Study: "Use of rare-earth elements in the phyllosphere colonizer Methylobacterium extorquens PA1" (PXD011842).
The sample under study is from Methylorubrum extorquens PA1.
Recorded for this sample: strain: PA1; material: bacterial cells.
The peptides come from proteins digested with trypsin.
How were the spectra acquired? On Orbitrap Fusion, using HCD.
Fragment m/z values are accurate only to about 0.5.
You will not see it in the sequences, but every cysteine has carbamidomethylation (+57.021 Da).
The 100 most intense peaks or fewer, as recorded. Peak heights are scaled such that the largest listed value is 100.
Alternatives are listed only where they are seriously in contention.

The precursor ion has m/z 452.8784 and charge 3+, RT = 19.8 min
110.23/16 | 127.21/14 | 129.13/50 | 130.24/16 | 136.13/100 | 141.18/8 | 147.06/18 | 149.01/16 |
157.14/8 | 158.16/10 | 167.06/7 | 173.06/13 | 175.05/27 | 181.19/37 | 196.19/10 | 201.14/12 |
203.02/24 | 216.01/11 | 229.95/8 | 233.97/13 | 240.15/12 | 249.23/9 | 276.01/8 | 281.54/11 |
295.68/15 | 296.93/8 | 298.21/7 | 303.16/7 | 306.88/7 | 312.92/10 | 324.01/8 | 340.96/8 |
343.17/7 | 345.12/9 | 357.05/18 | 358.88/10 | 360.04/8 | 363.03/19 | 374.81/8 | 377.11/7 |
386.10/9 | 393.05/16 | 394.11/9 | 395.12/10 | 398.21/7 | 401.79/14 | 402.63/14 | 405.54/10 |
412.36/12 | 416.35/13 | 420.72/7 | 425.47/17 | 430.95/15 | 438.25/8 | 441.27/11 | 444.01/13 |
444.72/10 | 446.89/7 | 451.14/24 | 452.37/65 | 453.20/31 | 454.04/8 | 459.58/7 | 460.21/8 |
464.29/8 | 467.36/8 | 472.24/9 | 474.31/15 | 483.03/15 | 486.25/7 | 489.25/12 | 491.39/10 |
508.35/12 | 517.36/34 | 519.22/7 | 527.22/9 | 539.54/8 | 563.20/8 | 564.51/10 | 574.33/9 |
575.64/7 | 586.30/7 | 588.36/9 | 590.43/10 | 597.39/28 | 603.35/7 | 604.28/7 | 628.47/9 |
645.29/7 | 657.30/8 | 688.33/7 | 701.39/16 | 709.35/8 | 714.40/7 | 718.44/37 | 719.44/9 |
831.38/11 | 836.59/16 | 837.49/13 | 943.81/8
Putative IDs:
#1 YCDSINDRVSK	0.99
Modified residues: only the fixed ones
Chemical formula: C55H89N17O21S
Precursor mass error: -0.4 ppm
Bonds covered: 8 of 10
Protein: Bacterioferritin (bfr, A0A1S1P7U4)
Protein positions: 107-117
Taxon: Methylorubrum extorquens
Measured neutral mass: 1355.613 Da
Order not shown by the fragments: Y1-C2, D3-S4
Peak assignments: 147.06 y1, 233.97 y2, 167.06 y3++, 489.25 y4, 718.44 y6, 831.38 y7, 416.35 y7++, 517.36 y9++, 324.01 b2, 377.11 b6++, 129.13 y1-H2O, 586.30 y5-H2O, 136.13 imm. Y, 719.44 y6 13C